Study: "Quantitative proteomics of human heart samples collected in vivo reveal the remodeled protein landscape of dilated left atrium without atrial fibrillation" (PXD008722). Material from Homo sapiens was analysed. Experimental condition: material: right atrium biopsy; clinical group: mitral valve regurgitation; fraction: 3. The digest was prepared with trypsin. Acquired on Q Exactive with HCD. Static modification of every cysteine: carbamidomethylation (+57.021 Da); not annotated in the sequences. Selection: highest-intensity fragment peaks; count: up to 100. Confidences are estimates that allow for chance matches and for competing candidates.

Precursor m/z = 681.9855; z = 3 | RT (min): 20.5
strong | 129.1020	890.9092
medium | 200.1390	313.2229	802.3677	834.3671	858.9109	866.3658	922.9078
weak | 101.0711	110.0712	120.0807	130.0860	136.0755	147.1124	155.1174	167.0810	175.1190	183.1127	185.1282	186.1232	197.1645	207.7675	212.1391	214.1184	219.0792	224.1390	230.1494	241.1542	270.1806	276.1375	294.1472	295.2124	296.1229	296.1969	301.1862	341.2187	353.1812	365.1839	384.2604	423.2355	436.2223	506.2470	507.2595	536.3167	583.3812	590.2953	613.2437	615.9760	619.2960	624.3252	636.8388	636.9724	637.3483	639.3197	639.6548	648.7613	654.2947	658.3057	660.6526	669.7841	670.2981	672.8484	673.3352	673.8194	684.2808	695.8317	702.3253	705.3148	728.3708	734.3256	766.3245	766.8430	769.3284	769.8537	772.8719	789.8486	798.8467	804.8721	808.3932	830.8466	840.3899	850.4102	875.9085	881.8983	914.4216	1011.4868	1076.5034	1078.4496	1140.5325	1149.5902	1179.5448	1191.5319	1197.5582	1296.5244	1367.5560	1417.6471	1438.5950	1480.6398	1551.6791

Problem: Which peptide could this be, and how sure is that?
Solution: AKLAEQAERYDDM(+15.99)AAAM(+15.99)K (99%)

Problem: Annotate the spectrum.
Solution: imm Q 101.0711, y1-H2O 129.1020, y1-NH3 130.0860, imm Y 136.0755, y1 147.1124, b2-NH3 183.1127, b2 200.1390, internal AAA 214.1184, y2-CH4SO 230.1494, y2-H2O 276.1375, y2 294.1472, b3-H2O 295.2124, b3-NH3 296.1969, y3-CH4SO 301.1862, b3 313.2229, y3 365.1839, b4 384.2604, y4 436.2223, y5 507.2595, y6-CH4SO 590.2953, y6 654.2947, y17^3 658.3057, precursor-CH4SO^3 660.6526, b12^2 695.8317, y13-CH4SO^2 734.3256, y13^2 766.3245, y7 769.3284, y14-CH4SO^2 798.8467, b14^2 804.8721, y14^2 830.8466, y15-CH4SO^2 834.3671, b15^2 840.3899, y15^2 866.3658, b16^2 875.9085, y16-CH4SO^2 890.9092, y16^2 922.9078